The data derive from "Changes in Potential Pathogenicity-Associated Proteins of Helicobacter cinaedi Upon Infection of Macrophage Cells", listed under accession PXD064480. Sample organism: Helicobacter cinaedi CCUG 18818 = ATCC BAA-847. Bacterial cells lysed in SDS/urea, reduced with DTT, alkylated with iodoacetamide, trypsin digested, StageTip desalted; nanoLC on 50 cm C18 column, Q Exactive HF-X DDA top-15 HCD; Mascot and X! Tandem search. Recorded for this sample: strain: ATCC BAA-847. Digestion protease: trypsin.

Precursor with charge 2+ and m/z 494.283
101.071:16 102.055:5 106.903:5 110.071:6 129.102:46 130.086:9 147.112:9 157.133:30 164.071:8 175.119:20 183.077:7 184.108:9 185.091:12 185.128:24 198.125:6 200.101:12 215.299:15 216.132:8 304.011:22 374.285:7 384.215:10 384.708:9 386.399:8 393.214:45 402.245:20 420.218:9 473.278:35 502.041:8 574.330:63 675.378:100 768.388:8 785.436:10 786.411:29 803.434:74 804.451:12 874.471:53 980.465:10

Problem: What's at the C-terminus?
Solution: Arginine (R).

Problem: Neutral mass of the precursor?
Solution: Neutral mass = 2 × (m/z − 1.00728) = 986.551 Da.

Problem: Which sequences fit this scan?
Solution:
1. IAQTTANLR	near certain

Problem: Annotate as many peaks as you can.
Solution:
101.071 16 imm Q
102.055 5 ?
106.903 5 ?
110.071 6 ?
129.102 46 ?
130.086 9 ?
147.112 9 ?
157.133 30 a2
164.071 8 ?
175.119 20 y1
183.077 7 ?
184.108 9 ?
185.091 12 ?
185.128 24 b2
198.125 6 ?
200.101 12 int(AQ)
215.299 15 ?
216.132 8 ?
304.011 22 ?
374.285 7 ?
384.215 10 ?
384.708 9 ?
386.399 8 ?
393.214 45 y7-H2O++
402.245 20 y3
420.218 9 ?
473.278 35 y4
502.041 8 ?
574.330 63 y5
675.378 100 y6
768.388 8 ?
785.436 10 ?
786.411 29 y7-NH3
803.434 74 y7
804.451 12 ?
874.471 53 y8
980.465 10 ?

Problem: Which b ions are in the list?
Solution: b2.